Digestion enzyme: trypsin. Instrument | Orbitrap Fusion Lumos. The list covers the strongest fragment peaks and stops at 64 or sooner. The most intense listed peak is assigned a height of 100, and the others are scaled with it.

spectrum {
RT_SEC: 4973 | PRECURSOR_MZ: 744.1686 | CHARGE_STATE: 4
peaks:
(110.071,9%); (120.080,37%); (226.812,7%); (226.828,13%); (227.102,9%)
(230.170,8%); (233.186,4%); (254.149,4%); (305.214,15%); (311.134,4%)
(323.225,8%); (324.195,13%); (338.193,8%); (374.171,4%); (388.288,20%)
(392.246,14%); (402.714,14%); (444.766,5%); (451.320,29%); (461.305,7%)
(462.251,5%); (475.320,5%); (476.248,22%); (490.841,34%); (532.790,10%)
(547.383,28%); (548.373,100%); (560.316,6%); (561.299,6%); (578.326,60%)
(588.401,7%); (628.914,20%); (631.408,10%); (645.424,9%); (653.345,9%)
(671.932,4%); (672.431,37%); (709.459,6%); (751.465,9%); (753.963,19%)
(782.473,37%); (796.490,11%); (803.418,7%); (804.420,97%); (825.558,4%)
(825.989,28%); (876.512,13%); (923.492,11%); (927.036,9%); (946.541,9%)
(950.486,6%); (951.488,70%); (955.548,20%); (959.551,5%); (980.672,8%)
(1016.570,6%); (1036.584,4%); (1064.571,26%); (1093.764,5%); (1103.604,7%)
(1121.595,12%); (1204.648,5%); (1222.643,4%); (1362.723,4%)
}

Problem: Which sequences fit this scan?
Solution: [+304.2071]-SWPEFIGTTSGYSYIK[+304.2071]PK[+304.2071]
Confidence: 99%

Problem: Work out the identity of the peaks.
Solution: y(2) 548.373; b(4) 804.420; b(5) 951.488; b(2) 578.326; y(6)^2+ 672.431; y(8)^2+ 782.473; immonium F 120.080; y(3)^2+ 490.841; y(1) 451.320; y(9)^2+ 825.989; y(4)^2+ 547.383; b(6) 1064.571; y(5)^2+ 628.914; y(12)^2+ 955.548; y(7)^2+ 753.963; intact tag 305.214; b(1) 392.246; y(10)^2+ 876.512; b(7) 1121.595; a(5) 923.492; internal-SYIK[+304.2071] 796.490; y(12)-H2O^2+ 946.541; internal-PE 227.102; y(11)^2+ 927.036; y(3) 980.672; b(2)-H2O 560.316; internal-YIK[+304.2071] 709.459; y(4) 1093.764; b(8) 1222.643; internal-PEF 374.171; a(6) 1036.584

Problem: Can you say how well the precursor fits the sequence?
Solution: Computed m/z 744.1690, giving -0.5 ppm error.